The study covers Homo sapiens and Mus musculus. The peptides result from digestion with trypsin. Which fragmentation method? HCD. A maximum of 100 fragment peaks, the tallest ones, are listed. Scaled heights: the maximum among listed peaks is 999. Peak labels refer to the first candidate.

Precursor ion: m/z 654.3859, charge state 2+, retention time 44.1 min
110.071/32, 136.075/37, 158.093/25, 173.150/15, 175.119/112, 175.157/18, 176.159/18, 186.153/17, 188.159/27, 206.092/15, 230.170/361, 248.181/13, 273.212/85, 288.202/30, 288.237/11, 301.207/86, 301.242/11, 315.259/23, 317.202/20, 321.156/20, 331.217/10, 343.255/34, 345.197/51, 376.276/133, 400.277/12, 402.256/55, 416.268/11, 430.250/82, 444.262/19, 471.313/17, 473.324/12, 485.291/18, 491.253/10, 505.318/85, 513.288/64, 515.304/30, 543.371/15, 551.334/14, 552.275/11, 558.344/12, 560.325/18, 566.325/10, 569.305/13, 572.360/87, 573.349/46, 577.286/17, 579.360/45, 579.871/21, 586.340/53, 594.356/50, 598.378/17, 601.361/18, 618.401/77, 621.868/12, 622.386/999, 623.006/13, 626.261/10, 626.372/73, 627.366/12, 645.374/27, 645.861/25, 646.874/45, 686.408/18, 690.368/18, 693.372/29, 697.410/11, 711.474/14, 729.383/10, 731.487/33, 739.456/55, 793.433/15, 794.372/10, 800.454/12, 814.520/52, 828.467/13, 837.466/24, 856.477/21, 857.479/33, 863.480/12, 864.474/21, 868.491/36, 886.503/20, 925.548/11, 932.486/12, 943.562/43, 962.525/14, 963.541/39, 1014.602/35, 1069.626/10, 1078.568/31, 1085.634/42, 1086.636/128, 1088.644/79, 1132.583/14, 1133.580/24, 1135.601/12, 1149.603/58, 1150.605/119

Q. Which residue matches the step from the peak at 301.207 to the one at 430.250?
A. The separation is 129.043, consistent with glutamate (E) at residue mass 129.043.

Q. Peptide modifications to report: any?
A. Yep: a TMT 6/10/11-plex tag on the N-terminus, oxidation on M3 and a TMT 6/10/11-plex tag on K7.

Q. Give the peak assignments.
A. 376.276 y1; 505.318 y2; 618.401 y3; 731.487 y4; 301.207 b1; 430.250 b2; 577.286 b3; 690.368 b4; 814.520 y5-CH4SO; 943.562 y6-CH4SO; 513.288 b3-CH4SO; 626.372 b4-CH4SO; 739.456 b5-CH4SO; 273.212 a1; 402.256 a2; 622.386 prec-CH4SO++; 230.170 cleaved tag

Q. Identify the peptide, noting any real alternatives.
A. [+229.1629]-AEM[+15.9949]IIEK[+229.1629] (secure)